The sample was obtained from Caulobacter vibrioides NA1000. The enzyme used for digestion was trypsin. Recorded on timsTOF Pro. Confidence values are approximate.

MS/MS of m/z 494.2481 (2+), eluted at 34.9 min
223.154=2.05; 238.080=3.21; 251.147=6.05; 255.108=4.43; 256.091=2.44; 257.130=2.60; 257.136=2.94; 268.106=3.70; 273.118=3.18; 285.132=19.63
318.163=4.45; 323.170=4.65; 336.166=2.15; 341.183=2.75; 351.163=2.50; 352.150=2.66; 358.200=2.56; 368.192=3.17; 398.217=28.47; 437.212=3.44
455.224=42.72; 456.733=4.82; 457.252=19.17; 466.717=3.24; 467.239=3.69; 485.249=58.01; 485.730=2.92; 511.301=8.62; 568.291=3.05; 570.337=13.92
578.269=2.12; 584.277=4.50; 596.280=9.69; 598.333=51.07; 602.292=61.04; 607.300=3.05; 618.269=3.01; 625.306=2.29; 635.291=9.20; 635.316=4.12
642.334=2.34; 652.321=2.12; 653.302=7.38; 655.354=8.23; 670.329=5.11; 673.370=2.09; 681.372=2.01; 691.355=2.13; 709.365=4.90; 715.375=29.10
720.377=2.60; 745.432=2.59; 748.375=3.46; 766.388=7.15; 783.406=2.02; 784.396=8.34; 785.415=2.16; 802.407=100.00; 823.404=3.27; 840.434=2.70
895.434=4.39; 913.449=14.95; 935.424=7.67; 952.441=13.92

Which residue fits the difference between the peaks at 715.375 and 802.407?
The gap is 87.032, which matches serine (S), residue mass 87.032.

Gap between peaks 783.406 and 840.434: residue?
That is a gap of 57.028, so it matches glycine (G) (residue mass 57.021).

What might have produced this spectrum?
1. GQSLFHIGE (99%)

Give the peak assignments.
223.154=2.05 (internal-HI-28); 238.080=3.21 (?); 251.147=6.05 (internal-HI); 255.108=4.43 (b(3)-18); 256.091=2.44 (b(3)-17); 257.130=2.60 (?); 257.136=2.94 (?); 268.106=3.70 (?); 273.118=3.18 (b(3)); 285.132=19.63 (internal-FH)
318.163=4.45 (y(3)); 323.170=4.65 (?); 336.166=2.15 (?); 341.183=2.75 (?); 351.163=2.50 (?); 352.150=2.66 (?); 358.200=2.56 (?); 368.192=3.17 (b(4)-18); 398.217=28.47 (internal-LFH); 437.212=3.44 (y(4)-18)
455.224=42.72 (y(4)); 456.733=4.82 (y(8)-18(2+)); 457.252=19.17 (?); 466.717=3.24 (?); 467.239=3.69 (?); 485.249=58.01 (internal-SLFH); 485.730=2.92 (precursor-17(2+)); 511.301=8.62 (internal-LFHI); 568.291=3.05 (?); 570.337=13.92 (?)
578.269=2.12 (?); 584.277=4.50 (y(5)-18); 596.280=9.69 (?); 598.333=51.07 (?); 602.292=61.04 (y(5)); 607.300=3.05 (?); 618.269=3.01 (?); 625.306=2.29 (?); 635.291=9.20 (?); 635.316=4.12 (?)
642.334=2.34 (a(6)); 652.321=2.12 (b(6)-18); 653.302=7.38 (b(6)-17); 655.354=8.23 (?); 670.329=5.11 (b(6)); 673.370=2.09 (?); 681.372=2.01 (?); 691.355=2.13 (?); 709.365=4.90 (?); 715.375=29.10 (y(6))
720.377=2.60 (?); 745.432=2.59 (?); 748.375=3.46 (?); 766.388=7.15 (b(7)-17); 783.406=2.02 (b(7)); 784.396=8.34 (y(7)-18); 785.415=2.16 (?); 802.407=100.00 (y(7)); 823.404=3.27 (b(8)-17); 840.434=2.70 (b(8))
895.434=4.39 (?); 913.449=14.95 (?); 935.424=7.67 (?); 952.441=13.92 (?)